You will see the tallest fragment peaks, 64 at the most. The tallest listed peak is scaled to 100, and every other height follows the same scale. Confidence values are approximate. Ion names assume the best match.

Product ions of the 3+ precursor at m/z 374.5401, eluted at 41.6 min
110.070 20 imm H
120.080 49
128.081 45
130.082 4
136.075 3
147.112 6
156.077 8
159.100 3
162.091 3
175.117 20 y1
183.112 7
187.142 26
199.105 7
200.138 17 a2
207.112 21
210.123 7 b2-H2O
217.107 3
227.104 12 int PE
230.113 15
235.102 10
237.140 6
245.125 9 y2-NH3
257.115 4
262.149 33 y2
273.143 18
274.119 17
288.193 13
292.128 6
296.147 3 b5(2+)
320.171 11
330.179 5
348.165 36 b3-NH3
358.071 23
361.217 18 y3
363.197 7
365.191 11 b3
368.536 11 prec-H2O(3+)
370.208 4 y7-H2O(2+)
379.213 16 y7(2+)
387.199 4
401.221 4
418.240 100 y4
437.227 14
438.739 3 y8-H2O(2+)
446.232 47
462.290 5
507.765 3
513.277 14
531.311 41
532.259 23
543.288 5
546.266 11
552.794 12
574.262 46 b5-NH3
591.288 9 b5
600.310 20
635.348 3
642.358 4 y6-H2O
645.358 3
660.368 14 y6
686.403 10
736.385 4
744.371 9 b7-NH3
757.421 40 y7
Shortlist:
* QVHPEIGVSR (confidence 0.99)
PTMs: none; Mass error: -0.4 ppm; Share of listed intensity explained: 45%; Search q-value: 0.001; Observed mass: 1120.598 Da

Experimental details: Organism(s): Paramecium triaurelia. Sample conditions: strain: 51; material: whole cells; time: about 1.5 h before onset of autogamy; extract: anti-FLAG immunoprecipitation. The proteins had been digested by trypsin. The mass spectrometer used for acquisition was LTQ Orbitrap Elite.